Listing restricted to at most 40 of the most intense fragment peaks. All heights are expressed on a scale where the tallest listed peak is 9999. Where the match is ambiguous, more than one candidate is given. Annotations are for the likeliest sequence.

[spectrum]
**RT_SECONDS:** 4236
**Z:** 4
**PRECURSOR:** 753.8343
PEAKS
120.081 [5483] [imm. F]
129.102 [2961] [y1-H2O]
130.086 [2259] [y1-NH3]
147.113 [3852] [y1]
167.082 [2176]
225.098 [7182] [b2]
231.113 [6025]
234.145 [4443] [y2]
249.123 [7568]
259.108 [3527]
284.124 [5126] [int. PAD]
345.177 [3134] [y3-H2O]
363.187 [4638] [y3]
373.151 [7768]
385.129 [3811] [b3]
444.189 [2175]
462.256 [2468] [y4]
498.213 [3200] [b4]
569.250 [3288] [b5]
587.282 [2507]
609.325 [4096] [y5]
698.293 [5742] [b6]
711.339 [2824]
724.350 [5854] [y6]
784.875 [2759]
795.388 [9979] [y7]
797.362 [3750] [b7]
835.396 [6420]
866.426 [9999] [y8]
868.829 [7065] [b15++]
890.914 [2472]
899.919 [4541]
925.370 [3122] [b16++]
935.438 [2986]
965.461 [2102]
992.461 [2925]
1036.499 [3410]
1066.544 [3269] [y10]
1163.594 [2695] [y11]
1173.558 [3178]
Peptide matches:
- SHC(+57.02)IAEVENDEM(+15.99)PADLPSLAADFVESK plus a sodium ion in place of a proton (+21.982 Da), site not determined (90%)
Taxon: Homo sapiens
Precursor neutral mass: 3011.308 Da

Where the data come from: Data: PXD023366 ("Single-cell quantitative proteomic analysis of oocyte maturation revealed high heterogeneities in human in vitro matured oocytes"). Sample: Homo sapiens. Sample details: material: oocyte (single cell); time: metaphase II; treatment: in vivo maturation. The sample was digested using trypsin. Instrument: Q Exactive HF (fragmentation by HCD).